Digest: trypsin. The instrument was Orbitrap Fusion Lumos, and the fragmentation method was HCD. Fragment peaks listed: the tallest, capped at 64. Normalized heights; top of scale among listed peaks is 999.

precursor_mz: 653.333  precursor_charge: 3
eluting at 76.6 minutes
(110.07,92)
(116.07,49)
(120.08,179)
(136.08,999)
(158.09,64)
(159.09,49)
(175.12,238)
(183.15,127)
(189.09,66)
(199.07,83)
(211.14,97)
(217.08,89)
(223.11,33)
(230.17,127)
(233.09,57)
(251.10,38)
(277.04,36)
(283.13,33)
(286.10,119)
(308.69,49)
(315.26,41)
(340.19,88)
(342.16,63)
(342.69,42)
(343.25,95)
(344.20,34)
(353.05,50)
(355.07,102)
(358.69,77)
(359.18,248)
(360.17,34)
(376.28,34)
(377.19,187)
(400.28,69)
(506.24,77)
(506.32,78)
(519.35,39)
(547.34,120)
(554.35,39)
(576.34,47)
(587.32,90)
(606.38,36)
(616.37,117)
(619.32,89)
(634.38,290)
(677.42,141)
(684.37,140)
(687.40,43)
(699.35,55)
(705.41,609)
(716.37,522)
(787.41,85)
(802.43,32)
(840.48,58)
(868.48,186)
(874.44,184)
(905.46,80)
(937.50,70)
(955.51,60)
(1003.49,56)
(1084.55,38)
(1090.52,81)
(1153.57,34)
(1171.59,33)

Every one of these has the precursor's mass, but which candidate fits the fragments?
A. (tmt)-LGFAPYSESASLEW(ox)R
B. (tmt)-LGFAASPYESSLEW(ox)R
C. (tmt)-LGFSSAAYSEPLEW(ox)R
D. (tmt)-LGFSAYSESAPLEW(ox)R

(tmt)-LGFSAYSESAPLEW(ox)R (D). Tally of matched b and y ions: 7 for A, 7 for B, 10 for C and 19 for D.

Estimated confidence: 0.90
Ion assignments:
- Y immonium, 136.08
- b5+, 705.41
- y5+, 716.37
- b4+, 634.38
- y2-H2O+, 359.18
- y1+, 175.12
- y2+, 377.19
- b6+, 868.48
- y7+, 874.44
- F immonium, 120.08
- a5+, 677.42
- whole tag, 230.17
- int(PL-CO), 183.15
- b3+, 547.34
- b4-H2O+, 616.37
- int(PL), 211.14
- b1+, 343.25
- int(SE), 217.08
- y4+, 619.32
- int(PLE), 340.19
- y6+, 787.41
- int(SE-H2O), 199.07
- y9+, 1090.52
- y3+, 506.24
- y5++, 358.69
- b7-H2O+, 937.50
- b2+, 400.28
- int(SE-CO), 189.09
- y1-NH3+, 158.09
- b7+, 955.51
- a6+, 840.48
- int(YS-H2O), 233.09
- y8+, 1003.49
- y5-NH3+, 699.35
- W immonium, 159.09
- b5-H2O+, 687.40
- a1+, 315.26
- a3+, 519.35
- int(YS), 251.10
- b8+, 1084.55
- a4+, 606.38
- y2-NH3+, 360.17
- b9-H2O+, 1153.57
- b9+, 1171.59
- int(YS-CO), 223.11